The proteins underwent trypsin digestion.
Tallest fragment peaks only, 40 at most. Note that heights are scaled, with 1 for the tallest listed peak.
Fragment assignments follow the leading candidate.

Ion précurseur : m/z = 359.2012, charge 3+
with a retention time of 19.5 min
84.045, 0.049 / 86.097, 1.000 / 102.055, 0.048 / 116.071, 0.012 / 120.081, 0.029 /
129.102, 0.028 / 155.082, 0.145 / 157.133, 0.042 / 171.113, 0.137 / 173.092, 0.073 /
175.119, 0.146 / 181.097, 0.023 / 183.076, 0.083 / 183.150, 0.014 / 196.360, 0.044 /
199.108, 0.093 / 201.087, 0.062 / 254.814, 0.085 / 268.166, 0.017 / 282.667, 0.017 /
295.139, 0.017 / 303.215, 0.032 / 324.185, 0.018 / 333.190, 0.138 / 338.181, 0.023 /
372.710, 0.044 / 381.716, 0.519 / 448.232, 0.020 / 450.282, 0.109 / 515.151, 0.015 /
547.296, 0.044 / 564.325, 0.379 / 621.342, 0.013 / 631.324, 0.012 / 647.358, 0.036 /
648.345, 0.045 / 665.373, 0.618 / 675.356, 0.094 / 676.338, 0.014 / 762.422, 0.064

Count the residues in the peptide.
9 residues in total.

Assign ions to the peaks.
175.119 = y(1); 303.215 = y(2); 450.282 = y(3); 564.325 = y(4); 282.667 = y(4)++; 665.373 = y(5); 333.190 = y(5)++; 762.422 = y(6); 381.716 = y(6)++; 254.814 = y(6)+++; 201.087 = b(2); 547.296 = y(4)-NH3; 647.358 = y(5)-H2O; 648.345 = y(5)-NH3; 324.185 = y(5)-H2O++; 372.710 = y(6)-H2O++; 183.076 = b(2)-H2O; 102.055 = a(1); 173.092 = a(2); 171.113 = int. PT-CO; 181.097 = int. PT-H2O; 199.108 = int. PT; 84.045 = imm(E-H2O); 86.097 = imm(L/I); 120.081 = imm(F)

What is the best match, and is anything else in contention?
EALPTNFKR
Match confidence: confident, 99%
Alternatives: none